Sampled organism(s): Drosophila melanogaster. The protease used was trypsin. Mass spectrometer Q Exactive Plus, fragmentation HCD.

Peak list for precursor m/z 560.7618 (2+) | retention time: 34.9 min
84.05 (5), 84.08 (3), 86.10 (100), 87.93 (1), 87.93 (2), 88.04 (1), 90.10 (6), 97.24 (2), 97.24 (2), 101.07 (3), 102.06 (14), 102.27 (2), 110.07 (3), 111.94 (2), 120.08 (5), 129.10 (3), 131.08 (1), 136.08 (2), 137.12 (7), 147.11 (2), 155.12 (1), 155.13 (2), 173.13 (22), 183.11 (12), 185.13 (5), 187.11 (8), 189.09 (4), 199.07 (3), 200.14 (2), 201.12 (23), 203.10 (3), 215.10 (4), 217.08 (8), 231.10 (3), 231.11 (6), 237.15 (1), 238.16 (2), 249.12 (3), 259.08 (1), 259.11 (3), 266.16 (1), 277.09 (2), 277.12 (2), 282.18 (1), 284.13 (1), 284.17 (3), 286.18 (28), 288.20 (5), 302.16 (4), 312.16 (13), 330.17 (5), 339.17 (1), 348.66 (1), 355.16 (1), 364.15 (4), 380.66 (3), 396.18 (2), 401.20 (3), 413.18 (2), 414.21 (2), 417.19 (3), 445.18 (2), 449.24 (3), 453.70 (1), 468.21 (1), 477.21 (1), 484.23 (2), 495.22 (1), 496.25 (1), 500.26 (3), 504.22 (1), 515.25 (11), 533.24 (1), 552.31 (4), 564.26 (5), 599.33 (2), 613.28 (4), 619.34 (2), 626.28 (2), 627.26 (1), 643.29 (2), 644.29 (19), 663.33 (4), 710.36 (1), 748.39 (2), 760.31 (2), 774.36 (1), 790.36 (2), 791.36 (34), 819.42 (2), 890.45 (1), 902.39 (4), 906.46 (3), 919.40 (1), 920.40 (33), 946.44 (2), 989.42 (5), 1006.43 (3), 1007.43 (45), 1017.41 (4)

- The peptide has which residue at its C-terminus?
  It is arginine (R).

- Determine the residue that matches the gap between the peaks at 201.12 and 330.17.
  The peaks are 129.05 apart, matching glutamate (E) with residue mass 129.04.

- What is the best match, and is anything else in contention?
  ISEFENDTR[Label:13C(6)15N(4)]
ID confidence: 99%

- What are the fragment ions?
  84.05 imm E-H2O
86.10 imm L/I
88.04 imm D
102.06 imm E
120.08 imm F
173.13 a2
183.11 b2-H2O
185.13 y1
189.09 SE-CO internal
199.07 SE-H2O internal
201.12 b2
217.08 SE internal
249.12 y4-H2O++
259.11 EF-H2O internal
277.12 EF internal
286.18 y2
312.16 b3-H2O
330.17 b3
364.15 SEF internal
396.18 y6++
401.20 y3
495.22 y8-H2O++
504.22 y8++
515.25 y4
626.28 y5-H2O
627.26 y5-NH3
644.29 y5
791.36 y6
902.39 y7-H2O
920.40 y7
989.42 y8-H2O
1007.43 y8